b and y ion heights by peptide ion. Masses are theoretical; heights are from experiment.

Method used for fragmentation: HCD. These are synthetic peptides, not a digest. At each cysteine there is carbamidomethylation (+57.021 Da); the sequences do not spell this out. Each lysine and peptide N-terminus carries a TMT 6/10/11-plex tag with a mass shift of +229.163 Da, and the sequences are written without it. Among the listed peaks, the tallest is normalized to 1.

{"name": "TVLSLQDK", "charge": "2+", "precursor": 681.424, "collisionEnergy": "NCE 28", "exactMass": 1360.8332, "mz_values": [331.218, 376.276, 430.286, 491.303, 543.370, 619.361, 630.402, 732.445, 743.486, 819.477, 871.545, 932.561, 986.572, 1031.630], "intensity_values": [0.270, 1.000, 0.360, 0.140, 0.330, 0.190, 0.150, 0.140, 0.130, 0.310, 0.100, 0.230, 0.500, 0.150], "annotation": ["b1", "y1", "b2", "y2", "b3", "y3", "b4", "y4", "b5", "y5", "b6", "y6", "b7", "y7"]}

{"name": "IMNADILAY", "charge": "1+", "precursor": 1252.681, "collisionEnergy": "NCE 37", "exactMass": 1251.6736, "mz_values": [343.254, 474.295, 588.338, 659.375, 774.402, 887.486, 1000.570, 1071.607], "intensity_values": [0.290, 0.170, 0.200, 0.080, 1.000, 0.130, 0.050, 0.010], "annotation": ["b1", "b2", "b3", "b4", "b5", "b6", "b7", "b8"]}

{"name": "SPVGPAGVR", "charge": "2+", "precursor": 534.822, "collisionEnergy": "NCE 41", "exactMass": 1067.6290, "mz_values": [175.119, 274.187, 317.202, 331.209, 402.246, 499.299, 513.323, 556.320, 570.345, 655.389, 667.398, 738.435, 752.441, 795.456], "intensity_values": [0.980, 0.030, 0.860, 0.070, 0.030, 0.140, 0.260, 0.370, 0.810, 0.160, 0.030, 0.200, 1.000, 0.520], "annotation": ["y1", "y2", "b1", "y3", "y4", "y5", "b3", "y6", "b4", "y7", "b5", "b6", "y8", "b7"]}

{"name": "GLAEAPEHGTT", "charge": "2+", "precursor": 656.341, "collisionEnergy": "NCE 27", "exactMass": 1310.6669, "mz_values": [287.192, 400.276, 415.194, 471.313, 517.777, 544.236, 546.288, 596.812, 600.355, 641.289, 671.393, 712.326, 768.445, 897.488, 912.406, 1034.547], "intensity_values": [0.010, 0.030, 0.260, 0.030, 0.760, 0.020, 0.750, 1.000, 0.230, 0.200, 0.460, 0.110, 0.030, 0.760, 0.010, 0.070], "annotation": ["b1", "b2", "y4", "b3", "b8^2+", "y5", "b9^2+", "b10^2+", "b4", "y6", "b5", "y7", "b6", "b7", "y9", "b8"]}

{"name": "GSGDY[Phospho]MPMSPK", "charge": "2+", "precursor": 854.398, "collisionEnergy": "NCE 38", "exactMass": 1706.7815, "mz_values": [287.192, 374.224, 376.276, 431.245, 473.328, 546.272, 560.361, 691.401, 788.454, 789.302, 919.494, 920.342, 1017.395, 1148.436, 1162.524, 1235.468, 1332.520], "intensity_values": [0.120, 0.130, 0.320, 0.060, 1.000, 0.660, 0.330, 0.050, 0.480, 0.240, 0.080, 0.340, 0.050, 0.050, 0.030, 0.020, 0.020], "annotation": ["b1", "b2", "y1", "b3", "y2", "b4", "y3", "y4", "y5", "b5", "y6", "b6", "b7", "b8", "y7", "b9", "b10"]}

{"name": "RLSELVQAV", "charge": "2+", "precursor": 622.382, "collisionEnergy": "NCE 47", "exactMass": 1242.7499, "mz_values": [118.086, 189.123, 358.219, 386.271, 414.761, 464.295, 499.355, 528.324, 586.387, 715.430, 828.514, 927.582, 1055.641], "intensity_values": [0.200, 0.070, 1.000, 0.130, 0.250, 0.100, 0.020, 0.050, 0.060, 0.630, 0.300, 0.070, 0.020], "annotation": ["y1", "y2", "b4^2+", "b1", "b5^2+", "b6^2+", "b2", "b7^2+", "b3", "b4", "b5", "b6", "b7"]}

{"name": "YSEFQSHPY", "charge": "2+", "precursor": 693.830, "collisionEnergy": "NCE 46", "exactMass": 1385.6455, "mz_values": [182.081, 279.134, 393.234, 480.266, 609.308, 756.377, 884.435, 971.467], "intensity_values": [0.030, 0.300, 0.270, 0.290, 1.000, 0.330, 0.160, 0.030], "annotation": ["y1", "y2", "b1", "b2", "b3", "b4", "b5", "b6"]}